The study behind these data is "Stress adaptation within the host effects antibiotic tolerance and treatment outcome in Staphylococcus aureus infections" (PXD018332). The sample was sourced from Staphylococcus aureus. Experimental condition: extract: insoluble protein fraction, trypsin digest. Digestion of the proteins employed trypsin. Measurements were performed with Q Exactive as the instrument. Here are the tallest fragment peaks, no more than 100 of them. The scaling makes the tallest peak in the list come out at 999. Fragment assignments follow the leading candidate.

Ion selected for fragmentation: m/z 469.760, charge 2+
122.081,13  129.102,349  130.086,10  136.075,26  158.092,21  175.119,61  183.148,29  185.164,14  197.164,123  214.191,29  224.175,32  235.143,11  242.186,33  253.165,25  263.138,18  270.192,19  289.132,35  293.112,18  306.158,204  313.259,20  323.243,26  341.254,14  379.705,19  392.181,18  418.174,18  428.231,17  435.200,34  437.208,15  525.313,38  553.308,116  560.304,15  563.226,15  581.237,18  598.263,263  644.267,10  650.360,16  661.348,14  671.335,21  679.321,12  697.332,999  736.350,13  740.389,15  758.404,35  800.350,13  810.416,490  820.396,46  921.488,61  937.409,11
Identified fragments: 175.12 -> y1 | 306.16 -> y2 | 435.20 -> y3 | 598.26 -> y4 | 697.33 -> y5 | 810.42 -> y6 | 242.19 -> b2 | 341.25 -> b3 | 158.09 -> y1-NH3 | 289.13 -> y2-NH3 | 418.17 -> y3-NH3 | 581.24 -> y4-NH3 | 679.32 -> y5-H2O | 224.18 -> b2-H2O | 323.24 -> b3-H2O | 214.19 -> a2 | 313.26 -> a3 | 235.14 -> int. VY-CO | 263.14 -> int. VY | 293.11 -> int. YE | 392.18 -> int. VYE | 136.08 -> imm. Y
Assignment: KIVYEMR
Probability: 99%
Mods: none | Theoretical neutral mass: 937.5055 Da | Intensity explained: 69% | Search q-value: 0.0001 | Organism: Staphylococcus aureus | Neutral mass: 937.505 Da